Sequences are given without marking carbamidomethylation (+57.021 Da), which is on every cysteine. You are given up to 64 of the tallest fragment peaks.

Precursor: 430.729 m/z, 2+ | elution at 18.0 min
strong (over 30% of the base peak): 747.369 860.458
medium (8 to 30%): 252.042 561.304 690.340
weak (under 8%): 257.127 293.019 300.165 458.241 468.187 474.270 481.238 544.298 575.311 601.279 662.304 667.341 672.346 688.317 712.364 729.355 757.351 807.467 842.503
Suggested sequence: IGESANAAK
Conf.: 0.99
PTMs: none
Molecular formula: C35H61N11O14
Theoretical neutral mass: 859.4399 Da
Share of listed intensity explained: 59%
Backbone bonds with an ion: 4 of 8
Residues whose order the peaks leave open: A5-K9
Peak assignments: 474.270 -> y(5); 561.304 -> y(6); 690.340 -> y(7); 729.355 -> y(8)-H2O; 747.369 -> y(8)

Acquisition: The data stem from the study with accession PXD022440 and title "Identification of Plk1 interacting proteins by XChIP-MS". Biological source: Xenopus laevis. The study asks which chromatin-bound and nuclear proteins interact with Polo-like kinase 1 during unperturbed DNA replication in Xenopus egg extracts. Sperm nuclei replicated in extract for 15 or 60 minutes were cross-linked, their chromatin was sheared, and it was immunoprecipitated with anti-Plk1 or pre-immune control serum before shotgun proteomics. The sample: material: chromatin immunoprecipitate from sperm nuclei replicated in egg extract; extract: formaldehyde cross-linked chromatin immunoprecipitation, in-gel tryptic digest. Digestion of the proteins employed trypsin. The instrument was TripleTOF 4600.